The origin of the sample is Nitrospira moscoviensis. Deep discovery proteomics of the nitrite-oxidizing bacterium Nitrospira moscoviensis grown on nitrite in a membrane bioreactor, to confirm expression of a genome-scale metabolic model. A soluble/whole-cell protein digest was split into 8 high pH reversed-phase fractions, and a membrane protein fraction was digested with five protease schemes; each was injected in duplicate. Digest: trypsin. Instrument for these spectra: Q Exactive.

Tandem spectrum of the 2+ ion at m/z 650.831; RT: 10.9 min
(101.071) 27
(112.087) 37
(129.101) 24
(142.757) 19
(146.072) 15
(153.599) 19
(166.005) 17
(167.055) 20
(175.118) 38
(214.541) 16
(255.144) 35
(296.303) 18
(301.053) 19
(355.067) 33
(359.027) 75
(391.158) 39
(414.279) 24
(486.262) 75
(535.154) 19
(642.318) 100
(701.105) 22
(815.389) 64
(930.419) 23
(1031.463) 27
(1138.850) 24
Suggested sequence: RITDSEQQAPR
Est. probability: 90%
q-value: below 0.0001; From protein: Putative dCTP deaminase (NITMOv2_3786, A0A0K2GHR9); Species: Nitrospira moscoviensis
What each peak is:
ion	m/z
y1+	175.118
y7+	815.389
y8+	930.419
y9+	1031.463
b4+	486.262
y2-NH3+	255.144
parent-NH3++	642.318
imm. Q	101.071
imm. R-NH3	112.087